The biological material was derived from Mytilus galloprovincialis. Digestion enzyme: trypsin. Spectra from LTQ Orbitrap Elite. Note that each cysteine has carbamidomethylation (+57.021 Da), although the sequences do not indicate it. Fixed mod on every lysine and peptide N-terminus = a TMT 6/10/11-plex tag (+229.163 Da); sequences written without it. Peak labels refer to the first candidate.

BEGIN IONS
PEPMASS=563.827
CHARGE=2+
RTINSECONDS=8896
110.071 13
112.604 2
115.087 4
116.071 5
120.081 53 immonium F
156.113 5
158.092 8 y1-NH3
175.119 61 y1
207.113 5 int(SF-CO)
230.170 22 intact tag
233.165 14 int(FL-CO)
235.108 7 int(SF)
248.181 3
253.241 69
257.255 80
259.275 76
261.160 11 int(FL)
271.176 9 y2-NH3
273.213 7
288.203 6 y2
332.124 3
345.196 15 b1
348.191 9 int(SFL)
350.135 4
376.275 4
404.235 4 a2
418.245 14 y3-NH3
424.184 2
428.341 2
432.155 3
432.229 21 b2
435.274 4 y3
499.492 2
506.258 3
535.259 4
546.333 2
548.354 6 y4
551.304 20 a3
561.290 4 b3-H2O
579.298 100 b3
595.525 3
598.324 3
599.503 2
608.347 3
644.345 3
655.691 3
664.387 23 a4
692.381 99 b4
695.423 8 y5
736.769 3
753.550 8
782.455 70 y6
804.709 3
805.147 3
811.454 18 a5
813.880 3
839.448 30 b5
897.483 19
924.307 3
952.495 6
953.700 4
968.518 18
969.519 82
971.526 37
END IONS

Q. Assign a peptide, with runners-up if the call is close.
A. DSFLFIR
Probability: 0.98
Could also be: n/a

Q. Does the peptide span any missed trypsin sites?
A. Zero missed sites.

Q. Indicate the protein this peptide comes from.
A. Winged helix-turn-helix domain-containing protein (MGAL_10B088903, A0A8B6G020), residues 410 to 416; it is shared, with other genes numbering 2.

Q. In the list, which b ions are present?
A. b1, b2, b3, b4 and b5.

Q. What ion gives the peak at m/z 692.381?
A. At m/z 692.381 the ion is b4, which denotes the first 4 residues (DSFL), charge 1+.